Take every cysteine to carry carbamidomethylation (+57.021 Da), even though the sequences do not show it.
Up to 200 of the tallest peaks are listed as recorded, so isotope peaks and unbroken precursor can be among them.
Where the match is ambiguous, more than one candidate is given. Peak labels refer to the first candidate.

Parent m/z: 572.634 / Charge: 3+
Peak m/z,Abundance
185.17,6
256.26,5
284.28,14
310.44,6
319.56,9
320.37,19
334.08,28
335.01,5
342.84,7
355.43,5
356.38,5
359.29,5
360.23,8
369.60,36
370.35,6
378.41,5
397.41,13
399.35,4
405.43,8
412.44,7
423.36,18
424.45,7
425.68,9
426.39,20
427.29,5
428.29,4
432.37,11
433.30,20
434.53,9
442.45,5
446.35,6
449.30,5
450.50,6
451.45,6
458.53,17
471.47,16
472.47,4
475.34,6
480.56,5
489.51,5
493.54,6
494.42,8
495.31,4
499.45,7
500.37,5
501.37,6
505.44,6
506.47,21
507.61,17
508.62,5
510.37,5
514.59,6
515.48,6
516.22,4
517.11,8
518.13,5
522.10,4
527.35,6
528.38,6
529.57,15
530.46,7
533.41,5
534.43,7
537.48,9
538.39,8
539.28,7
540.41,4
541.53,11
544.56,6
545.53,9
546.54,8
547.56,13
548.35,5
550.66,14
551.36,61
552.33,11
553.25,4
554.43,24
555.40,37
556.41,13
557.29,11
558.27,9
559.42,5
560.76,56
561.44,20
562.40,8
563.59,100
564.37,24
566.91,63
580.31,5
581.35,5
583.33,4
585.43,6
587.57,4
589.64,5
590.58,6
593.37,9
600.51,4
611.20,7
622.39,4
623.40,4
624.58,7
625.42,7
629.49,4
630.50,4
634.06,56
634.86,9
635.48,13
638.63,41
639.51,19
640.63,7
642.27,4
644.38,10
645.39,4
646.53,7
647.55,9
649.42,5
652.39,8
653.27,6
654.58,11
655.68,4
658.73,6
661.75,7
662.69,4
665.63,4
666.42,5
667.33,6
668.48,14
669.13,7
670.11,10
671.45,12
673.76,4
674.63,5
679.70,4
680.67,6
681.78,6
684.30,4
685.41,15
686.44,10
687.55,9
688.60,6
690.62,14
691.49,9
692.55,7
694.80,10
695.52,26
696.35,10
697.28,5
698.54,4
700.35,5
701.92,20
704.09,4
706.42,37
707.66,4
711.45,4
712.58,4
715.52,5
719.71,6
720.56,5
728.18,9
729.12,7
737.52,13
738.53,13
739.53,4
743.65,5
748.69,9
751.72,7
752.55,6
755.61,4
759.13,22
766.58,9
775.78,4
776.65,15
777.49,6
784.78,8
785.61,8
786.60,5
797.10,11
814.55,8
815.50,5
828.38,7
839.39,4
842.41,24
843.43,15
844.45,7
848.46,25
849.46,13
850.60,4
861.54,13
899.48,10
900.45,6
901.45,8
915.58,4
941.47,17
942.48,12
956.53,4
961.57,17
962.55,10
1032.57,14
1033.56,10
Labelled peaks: 423.36: y3 +LYK, 685.41: y5 +FD, 848.46: y6 +Y, 961.57: y7 +L, 1032.57: y8 +A, 634.06: y10^2 +PH, 690.62: y11^2 +I, 759.13: y12^2 +H, 684.30: b6, 647.55: b11^2, 785.61: b13^2 or y13-H2O^2, 566.91: precursor-H2O^3, 849.46: y6 13C, 962.55: y7 13C, 1033.56: y8 13C
Best candidate: QAHIPHALYFDLYK
Confidence: 99%
Modifications: none | Backbone bonds with an ion: 8 of 13 | Source protein: Rhodanese domain-containing protein (A0A8W8I9F3) | Protein positions: 68-81 | Residues whose order the peaks leave open: Q1-A2, P5-H6, F10-D11, L12-K14

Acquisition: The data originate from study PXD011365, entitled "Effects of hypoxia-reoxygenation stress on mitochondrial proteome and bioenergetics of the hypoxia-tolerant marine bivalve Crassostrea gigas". Sample origin: Magallana gigas. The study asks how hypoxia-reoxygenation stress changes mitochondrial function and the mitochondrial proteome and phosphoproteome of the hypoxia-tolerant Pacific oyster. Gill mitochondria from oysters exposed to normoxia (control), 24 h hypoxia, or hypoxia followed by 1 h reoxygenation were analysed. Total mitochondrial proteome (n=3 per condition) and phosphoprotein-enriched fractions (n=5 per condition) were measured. Experimental condition: material: gill mitochondria; extract: phosphoprotein-enriched mitochondrial proteins. Digestion enzyme: trypsin. Fragment tolerance: 0.5 m/z.